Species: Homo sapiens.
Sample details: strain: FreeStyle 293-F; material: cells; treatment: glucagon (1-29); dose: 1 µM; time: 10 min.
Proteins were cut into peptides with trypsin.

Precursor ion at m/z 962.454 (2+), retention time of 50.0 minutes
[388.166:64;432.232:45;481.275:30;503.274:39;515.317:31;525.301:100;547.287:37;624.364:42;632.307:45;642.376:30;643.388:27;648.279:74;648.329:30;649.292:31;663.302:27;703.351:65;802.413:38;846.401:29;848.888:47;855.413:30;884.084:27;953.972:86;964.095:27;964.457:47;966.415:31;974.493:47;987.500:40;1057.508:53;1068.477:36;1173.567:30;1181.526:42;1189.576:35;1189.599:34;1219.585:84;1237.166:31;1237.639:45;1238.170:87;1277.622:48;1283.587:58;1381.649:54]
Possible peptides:
  [Carbamidomethyl]-AVC[Carbamidomethyl]M[Oxidation]LSNTTAVAEAWAR, 0.75
  none of these, 0.25
Identified fragments:
- 432.232: y3
- 503.274: y4
- 632.307: y5
- 703.351: y6
- 802.413: y7
- 974.493: y9
- 1189.599: y11
- 848.888: y15^2
- 388.166: b3
- 648.279: b5